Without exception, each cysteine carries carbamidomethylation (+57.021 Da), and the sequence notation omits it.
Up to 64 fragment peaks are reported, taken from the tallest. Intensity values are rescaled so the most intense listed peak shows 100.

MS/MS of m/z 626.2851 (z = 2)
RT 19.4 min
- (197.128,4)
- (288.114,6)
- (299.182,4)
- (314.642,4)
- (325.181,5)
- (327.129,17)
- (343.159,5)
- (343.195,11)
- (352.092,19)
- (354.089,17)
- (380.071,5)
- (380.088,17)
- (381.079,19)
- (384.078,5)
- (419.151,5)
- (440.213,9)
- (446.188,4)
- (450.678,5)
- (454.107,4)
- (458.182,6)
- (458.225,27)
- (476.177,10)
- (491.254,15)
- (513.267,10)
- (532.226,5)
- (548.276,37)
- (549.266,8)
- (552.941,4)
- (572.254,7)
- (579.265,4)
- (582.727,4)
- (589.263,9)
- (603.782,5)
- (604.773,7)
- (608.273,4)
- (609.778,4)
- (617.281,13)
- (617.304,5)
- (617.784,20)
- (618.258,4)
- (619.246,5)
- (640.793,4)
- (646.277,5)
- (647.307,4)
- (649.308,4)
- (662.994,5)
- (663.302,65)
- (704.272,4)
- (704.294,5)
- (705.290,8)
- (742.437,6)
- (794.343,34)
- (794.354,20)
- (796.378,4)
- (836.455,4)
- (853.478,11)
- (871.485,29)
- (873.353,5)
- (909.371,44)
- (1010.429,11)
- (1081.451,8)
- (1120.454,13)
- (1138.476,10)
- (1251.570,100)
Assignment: LGATDMN[+0.9840]GTTNR, high, 99%
Theoretical neutral mass: 1250.5561 Da; Error: -0.4 ppm; Share of listed intensity explained: 42%; Cleavages seen: 8 of 11; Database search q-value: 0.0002; Protein: M16 family peptidase (CCNA_02661, A0A0H3CB39); Species: Caulobacter vibrioides; Residues whose order the peaks leave open: T9-R12
What each peak is:
mz,ion
491.254,y4+
548.276,y5+
663.302,y6+
794.343,y7+
909.371,y8+
1010.429,y9+
1081.451,y10+
1138.476,y11+
343.195,b4+
458.225,b5+
589.263,b6+
704.294,b7+
646.277,y6-NH3+
446.188,y8-H2O++
532.226,y10-H2O++
1120.454,y11-H2O+
325.181,b4-H2O+
440.213,b5-H2O+
617.281,parent-H2O++

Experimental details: Sampled organism(s): Caulobacter vibrioides NA1000. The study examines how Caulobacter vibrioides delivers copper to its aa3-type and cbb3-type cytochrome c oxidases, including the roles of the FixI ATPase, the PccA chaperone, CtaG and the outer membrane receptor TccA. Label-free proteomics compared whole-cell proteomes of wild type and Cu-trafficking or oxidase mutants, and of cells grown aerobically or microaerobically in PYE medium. Sample conditions: strain: NA1000; material: whole cells. Protease for the digest: trypsin. These spectra were measured on timsTOF Pro.